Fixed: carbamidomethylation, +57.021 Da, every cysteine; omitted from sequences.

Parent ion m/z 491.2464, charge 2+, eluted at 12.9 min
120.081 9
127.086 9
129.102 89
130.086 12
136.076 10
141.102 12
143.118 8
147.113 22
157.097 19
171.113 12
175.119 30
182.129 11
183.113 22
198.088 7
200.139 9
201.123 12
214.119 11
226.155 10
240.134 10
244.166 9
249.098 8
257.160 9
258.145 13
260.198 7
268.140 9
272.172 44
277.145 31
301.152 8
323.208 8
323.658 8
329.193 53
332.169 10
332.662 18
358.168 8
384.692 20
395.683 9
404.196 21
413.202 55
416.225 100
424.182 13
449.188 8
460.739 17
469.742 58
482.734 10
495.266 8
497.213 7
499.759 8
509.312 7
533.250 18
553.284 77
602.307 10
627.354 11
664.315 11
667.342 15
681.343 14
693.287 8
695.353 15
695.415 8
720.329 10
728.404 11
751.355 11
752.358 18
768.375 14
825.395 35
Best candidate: [Carbamyl]-LGSQHSPGR (confidence 99%)
PTMs: carbamylation on the N-terminus | Chemical formula: C39H64N16O14 | Monoisotopic mass: 980.4788 Da | Mass error: -0.6 ppm | Matched intensity: 52% | Bonds covered: 7 of 8 | From protein: Abl interactor 1 (ABI1, Q8IZP0) | Organism: Homo sapiens | Observed mass: 980.478 Da
Marked peaks: 129.102 a(1), 157.097 b(1), 175.119 y(1), 214.119 b(2), 268.140 y(5)-H2O++, 277.145 y(5)++, 301.152 b(3), 329.193 y(3), 332.169 y(6)-H2O++, 332.662 y(6)-NH3++, 384.692 y(7)++, 413.202 y(8)++, 416.225 y(4), 482.734 p-NH3++, 553.284 y(5), 664.315 y(6)-NH3, 681.343 y(6), 751.355 y(7)-NH3, 768.375 y(7), 825.395 y(8)

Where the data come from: Derived from Homo sapiens. Experimental condition: clinical group: histologically normal; time: adult; material: monocytes; extract: basic reversed-phase peptide fractionation; method: basic reversed-phase fractionation, LTQ Orbitrap Elite; fraction: 13. Peptides were generated by digestion with trypsin. Spectra were acquired by HCD fragmentation.